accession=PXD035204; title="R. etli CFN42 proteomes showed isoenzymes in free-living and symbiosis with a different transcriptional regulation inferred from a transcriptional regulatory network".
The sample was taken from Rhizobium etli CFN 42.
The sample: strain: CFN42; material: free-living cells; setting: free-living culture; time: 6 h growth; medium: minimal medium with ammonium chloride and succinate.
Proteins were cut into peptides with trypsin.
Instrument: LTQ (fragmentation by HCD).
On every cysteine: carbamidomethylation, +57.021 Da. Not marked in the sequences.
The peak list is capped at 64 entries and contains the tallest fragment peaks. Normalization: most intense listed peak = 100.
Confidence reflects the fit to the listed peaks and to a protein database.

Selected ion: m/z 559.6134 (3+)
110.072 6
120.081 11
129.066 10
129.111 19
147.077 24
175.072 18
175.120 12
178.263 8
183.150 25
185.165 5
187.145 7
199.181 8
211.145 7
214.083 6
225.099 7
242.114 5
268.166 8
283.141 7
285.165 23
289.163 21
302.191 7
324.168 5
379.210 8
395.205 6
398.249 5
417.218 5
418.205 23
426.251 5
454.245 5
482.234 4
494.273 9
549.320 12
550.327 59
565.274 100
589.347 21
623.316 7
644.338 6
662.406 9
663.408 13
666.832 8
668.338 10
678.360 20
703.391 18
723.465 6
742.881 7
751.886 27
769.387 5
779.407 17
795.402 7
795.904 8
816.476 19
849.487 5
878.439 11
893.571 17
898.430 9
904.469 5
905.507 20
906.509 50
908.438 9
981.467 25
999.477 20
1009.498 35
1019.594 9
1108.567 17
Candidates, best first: {"SSGISHVTETIFENR": 0.99}
Theoretical neutral mass: 1675.8166 Da; Precursor error: +1.1 ppm; Intensity explained: 50%; Backbone bonds with an ion: 13 of 14; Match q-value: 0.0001; Protein's organism: Rhizobium etli; Measured neutral mass: 1675.818 Da; Residues the ladder does not order: G3-I4
Peak labels: 565.274 -> y4, 1009.498 -> y8, 751.886 -> y13++, 981.467 -> b10-H2O, 147.077 -> a2, 418.205 -> y3, 289.163 -> y2, 678.360 -> y5, 999.477 -> b10, 175.072 -> b2, 1108.567 -> y9, 779.407 -> y6, 175.120 -> y1, 120.081 -> F immonium, 668.338 -> b7, 898.430 -> b9, 666.832 -> y11++, 795.904 -> y14++ isotope, 225.099 -> internal SH, 283.141 -> y4++, 795.402 -> y14++, 623.316 -> y10++, 742.881 -> y13-H2O++, 395.205 -> internal GISH, 214.083 -> b3-H2O, 110.072 -> H immonium, 324.168 -> internal SHV, 769.387 -> b8